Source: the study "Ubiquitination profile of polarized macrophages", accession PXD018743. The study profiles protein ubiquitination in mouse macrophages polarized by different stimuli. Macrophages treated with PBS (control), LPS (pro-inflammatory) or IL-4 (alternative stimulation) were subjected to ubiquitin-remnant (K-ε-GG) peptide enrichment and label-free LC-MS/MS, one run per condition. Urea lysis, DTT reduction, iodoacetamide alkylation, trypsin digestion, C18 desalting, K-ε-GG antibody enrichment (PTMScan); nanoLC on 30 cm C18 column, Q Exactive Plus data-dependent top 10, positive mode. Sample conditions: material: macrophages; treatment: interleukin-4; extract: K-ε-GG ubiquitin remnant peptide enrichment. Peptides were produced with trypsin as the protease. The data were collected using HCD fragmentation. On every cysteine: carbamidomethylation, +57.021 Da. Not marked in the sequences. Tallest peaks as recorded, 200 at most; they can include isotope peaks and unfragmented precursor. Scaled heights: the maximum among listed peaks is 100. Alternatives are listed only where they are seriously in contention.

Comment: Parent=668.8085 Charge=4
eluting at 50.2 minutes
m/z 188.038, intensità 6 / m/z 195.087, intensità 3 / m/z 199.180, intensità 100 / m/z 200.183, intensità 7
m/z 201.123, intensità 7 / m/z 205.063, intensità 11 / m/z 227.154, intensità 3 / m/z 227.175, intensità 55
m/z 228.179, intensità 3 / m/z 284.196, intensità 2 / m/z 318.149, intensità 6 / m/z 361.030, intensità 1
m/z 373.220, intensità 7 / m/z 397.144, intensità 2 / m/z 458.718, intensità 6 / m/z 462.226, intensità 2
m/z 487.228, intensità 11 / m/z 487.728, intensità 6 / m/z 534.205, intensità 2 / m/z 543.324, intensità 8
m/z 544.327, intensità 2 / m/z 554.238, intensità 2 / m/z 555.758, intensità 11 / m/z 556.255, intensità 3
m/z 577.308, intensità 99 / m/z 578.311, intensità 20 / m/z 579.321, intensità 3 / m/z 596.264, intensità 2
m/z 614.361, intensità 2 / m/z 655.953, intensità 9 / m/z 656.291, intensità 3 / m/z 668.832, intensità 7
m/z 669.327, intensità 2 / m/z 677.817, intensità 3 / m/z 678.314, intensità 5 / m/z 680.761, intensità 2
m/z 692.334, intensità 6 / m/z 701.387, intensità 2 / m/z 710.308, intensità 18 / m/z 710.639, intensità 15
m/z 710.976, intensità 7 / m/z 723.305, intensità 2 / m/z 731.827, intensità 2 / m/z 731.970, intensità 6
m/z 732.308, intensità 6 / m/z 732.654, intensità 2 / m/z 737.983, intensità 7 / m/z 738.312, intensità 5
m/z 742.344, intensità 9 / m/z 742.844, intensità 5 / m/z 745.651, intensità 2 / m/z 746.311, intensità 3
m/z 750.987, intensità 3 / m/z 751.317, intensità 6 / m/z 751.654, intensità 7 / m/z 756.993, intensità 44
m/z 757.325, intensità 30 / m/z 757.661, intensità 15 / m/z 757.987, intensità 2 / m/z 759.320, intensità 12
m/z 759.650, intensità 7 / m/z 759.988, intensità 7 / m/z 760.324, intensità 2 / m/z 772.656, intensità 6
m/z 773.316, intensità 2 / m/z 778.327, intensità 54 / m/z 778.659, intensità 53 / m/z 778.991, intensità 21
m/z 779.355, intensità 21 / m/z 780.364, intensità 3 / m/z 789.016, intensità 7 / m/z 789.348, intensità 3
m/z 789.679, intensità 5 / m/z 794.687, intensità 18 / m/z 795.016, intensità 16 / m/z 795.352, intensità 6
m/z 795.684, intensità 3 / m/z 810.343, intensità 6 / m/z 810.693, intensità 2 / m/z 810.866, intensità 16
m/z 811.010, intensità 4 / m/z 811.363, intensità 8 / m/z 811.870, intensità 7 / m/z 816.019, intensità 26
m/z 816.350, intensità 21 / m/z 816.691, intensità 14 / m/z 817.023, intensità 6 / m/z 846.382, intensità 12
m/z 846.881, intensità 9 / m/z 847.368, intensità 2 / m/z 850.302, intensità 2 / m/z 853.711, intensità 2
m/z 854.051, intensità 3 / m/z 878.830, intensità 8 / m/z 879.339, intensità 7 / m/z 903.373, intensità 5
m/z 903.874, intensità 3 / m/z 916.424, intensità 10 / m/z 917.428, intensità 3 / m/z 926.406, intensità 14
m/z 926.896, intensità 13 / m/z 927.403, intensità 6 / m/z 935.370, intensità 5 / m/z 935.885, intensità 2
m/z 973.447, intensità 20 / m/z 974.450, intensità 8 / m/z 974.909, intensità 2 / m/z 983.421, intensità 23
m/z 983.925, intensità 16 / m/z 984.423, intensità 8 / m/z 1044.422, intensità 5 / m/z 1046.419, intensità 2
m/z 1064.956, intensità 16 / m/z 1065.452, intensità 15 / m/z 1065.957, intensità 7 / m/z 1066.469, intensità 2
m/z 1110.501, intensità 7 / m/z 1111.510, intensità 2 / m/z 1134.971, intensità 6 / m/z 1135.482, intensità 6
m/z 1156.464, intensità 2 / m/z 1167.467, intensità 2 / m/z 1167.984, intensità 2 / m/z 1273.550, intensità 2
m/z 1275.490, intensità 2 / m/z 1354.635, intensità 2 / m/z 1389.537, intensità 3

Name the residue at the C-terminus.
R (arginine).

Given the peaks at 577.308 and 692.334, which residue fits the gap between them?
The gap is 115.026, which matches aspartate (D), residue mass 115.027.

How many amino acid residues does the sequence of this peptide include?
23 amino acid residues.

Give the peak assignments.
int. HG	195.087
a2	199.180
a2 M+1	200.183
int. GM[+15.9949]	205.063
b2	227.175
b2 M+1	228.179
int. LIG	284.196
int. IGM[+15.9949]	318.149
int. GHSD	397.144
y8 2+	458.718
y9 2+	487.228
y9 2+ M+1	487.728
y10 2+	555.758
y10 2+ M+1	556.255
y5	577.308
y5 M+1	578.311
y17 3+	655.953
y17 3+ M+1	656.291
y12 2+	677.817
y6	692.334
y18 3+	710.308
y18 3+ M+1	710.639
y18 3+ M+2	710.976
y13 2+	742.344
y13 2+ M+1	742.844
y19 3+	759.320
y19 3+ M+1	759.650
y19 3+ M+2	759.988
y19 3+ M+3	760.324
y20 3+	778.327
y20 3+ M+1	778.659
y20 3+ M+2	778.991
y7	779.355
y7 M+1	780.364
y14 2+	810.866
y14 2+ M+1	811.363
y14 2+ M+2	811.870
y21 3+	816.019
y21 3+ M+1	816.350
y21 3+ M+2	816.691
y21 3+ M+3	817.023
y15 2+	846.382
y15 2+ M+1	846.881
y22 3+	853.711
y22 3+ M+1	854.051
y8	916.424
y8 M+1	917.428
y16 2+	926.406
y9	973.447
y9 M+1	974.450
y17-NH3 2+	974.909
y17 2+	983.421
y17 2+ M+1	983.925
y17 2+ M+2	984.423
y18 2+	1064.956
y18 2+ M+1	1065.452
y18 2+ M+2	1065.957
y10	1110.501
y10 M+1	1111.510
y12	1354.635

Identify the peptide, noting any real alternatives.
ILIGM[+15.9949]YNCAHEMLHGHSDPSFAR (prob. 0.99)